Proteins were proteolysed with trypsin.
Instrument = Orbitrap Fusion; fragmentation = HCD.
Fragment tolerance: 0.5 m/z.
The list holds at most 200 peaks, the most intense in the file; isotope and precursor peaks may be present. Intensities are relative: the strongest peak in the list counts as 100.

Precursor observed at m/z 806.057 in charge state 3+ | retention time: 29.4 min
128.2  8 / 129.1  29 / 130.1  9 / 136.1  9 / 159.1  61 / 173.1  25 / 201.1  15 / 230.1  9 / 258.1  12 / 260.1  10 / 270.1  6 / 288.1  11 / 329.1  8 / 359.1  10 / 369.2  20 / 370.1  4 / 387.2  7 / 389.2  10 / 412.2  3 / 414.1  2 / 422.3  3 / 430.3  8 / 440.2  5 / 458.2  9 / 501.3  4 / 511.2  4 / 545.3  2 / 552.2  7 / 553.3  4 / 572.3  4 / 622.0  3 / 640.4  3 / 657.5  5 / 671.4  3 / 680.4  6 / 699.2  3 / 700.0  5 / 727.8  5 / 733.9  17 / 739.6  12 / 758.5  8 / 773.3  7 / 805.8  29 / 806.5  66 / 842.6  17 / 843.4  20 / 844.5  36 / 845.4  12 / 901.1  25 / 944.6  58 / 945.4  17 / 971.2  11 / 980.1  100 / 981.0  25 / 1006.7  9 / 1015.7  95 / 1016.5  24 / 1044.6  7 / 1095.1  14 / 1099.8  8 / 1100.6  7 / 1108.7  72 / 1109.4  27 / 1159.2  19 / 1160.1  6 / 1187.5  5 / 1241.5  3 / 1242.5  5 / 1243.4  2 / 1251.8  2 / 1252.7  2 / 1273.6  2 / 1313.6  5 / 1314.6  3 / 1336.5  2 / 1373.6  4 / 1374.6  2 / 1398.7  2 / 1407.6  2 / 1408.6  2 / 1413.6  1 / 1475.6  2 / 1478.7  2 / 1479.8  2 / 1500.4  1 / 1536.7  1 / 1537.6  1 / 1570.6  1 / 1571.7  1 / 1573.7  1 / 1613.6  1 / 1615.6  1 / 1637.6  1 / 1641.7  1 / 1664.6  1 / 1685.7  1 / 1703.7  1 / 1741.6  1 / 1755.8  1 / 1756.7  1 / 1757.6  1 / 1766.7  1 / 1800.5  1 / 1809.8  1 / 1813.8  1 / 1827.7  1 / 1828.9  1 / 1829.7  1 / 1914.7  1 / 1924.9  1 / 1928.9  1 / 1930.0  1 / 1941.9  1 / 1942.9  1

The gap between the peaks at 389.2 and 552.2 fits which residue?
Taking the difference yields 163.0, in agreement with tyrosine (Y), residue mass 163.1.

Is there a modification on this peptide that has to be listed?
No, none.

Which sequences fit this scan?
#1 VTWAASLGDRSENADYQYNKK - 99%

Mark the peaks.
129.1	y1-H2O
136.1	imm. Y
159.1	imm. W
173.1	a2
201.1	b2
258.1	y2-NH3
359.1	a3
369.2	b3-H2O
370.1	b3-H2O 13C
387.2	b3
389.2	y3
422.3	y6²⁺
430.3	a4
440.2	b4-H2O
458.2	b4
501.3	a5
511.2	b5-H2O
552.2	y4
572.3	y9²⁺
739.6	y19³⁺
758.5	y12²⁺
773.3	y20³⁺
843.4	y6
844.5	y14²⁺
901.1	y15²⁺
944.6	y16²⁺
971.2	y17-H2O²⁺
980.1	y17²⁺
1015.7	y18²⁺
1099.8	y19-H2O²⁺ or y19-NH3²⁺
1108.7	y19²⁺
1159.2	y20²⁺
1273.6	b12
1573.7	b15

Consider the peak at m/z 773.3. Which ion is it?
m/z 773.3 corresponds to y20³⁺, i.e. the last 20 residues (TWAASLGDRSENADYQYNKK), charge 3+.